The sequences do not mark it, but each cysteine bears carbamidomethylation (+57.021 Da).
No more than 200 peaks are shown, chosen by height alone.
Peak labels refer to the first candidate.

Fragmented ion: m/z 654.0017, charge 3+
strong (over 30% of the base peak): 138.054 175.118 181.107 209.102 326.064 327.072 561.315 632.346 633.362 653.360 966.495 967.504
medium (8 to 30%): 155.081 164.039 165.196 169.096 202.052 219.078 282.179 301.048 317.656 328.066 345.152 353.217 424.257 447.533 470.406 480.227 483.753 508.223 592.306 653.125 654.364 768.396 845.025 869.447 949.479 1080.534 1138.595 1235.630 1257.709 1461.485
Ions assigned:
y1: 175.118
y6: 768.396
y7: 869.447
y8: 966.495
y8++: 483.753
y9: 1080.534
b2: 209.102
b6: 561.315
b7: 632.346
y8-NH3: 949.479
a2: 181.107
int. AP: 169.096
int. PAL: 282.179
int. APAL: 353.217
int. PALAA: 424.257
y8 isotope: 967.504
Leading candidate: HAPALAAFTNPTTNSYKR
Confidence: probable, 90%
Modifications: none | Calculated monoisotopic mass: 1958.9963 Da | Error: -6.6 ppm | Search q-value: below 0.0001 | Species: Nitrospira moscoviensis | Precursor neutral mass: 1958.983 Da

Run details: Biological source: Nitrospira moscoviensis. The peptides result from digestion with trypsin. Instrument: Q Exactive.